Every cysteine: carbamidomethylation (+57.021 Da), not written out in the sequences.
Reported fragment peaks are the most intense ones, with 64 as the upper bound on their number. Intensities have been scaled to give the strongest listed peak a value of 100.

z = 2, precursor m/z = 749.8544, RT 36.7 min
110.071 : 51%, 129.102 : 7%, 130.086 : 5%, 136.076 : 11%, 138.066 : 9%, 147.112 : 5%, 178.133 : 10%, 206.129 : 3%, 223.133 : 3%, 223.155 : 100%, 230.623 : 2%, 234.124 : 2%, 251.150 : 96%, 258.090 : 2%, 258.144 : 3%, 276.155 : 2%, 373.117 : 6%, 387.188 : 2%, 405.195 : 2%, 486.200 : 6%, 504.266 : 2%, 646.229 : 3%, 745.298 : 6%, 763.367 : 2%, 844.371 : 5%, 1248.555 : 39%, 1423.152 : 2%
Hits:
  HLPCDICVVEEK (high, 99%)
Chemical formula: C63H103N17O21S2
Monoisotopic mass: 1497.6956 Da
Precursor error: -0.9 ppm
Matched intensity: 88%
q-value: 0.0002
Source protein: Glycerol uptake facilitator protein (glpF, P0AER2)
Organism: Escherichia coli
Residues whose order the peaks leave open: H1-L2, P3-I6, C7-V8
Fragment assignments: 223.16: a2, 251.15: b2, 110.07: immonium H, 1248.56: y10, 129.10: y1-H2O, 486.20: internal LPCD, 373.12: internal PCD, 745.30: internal PCDICV, 130.09: y1-NH3, 147.11: y1, 646.23: internal PCDIC, 258.14: y2-H2O, 387.19: y3-H2O, 258.09: internal PC, 276.16: y2, 504.27: y4, 763.37: y6, 405.20: y3

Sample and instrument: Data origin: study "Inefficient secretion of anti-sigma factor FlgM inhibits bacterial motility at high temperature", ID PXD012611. The biological material was derived from Escherichia coli. Recorded for this sample: run type: fraction series; material: cells; pool: peptides of all growth temperatures (37°C and 42°C); extract: high pH reversed-phase peptide fraction. The proteins were cleaved with trypsin. Instrument used: Q Exactive.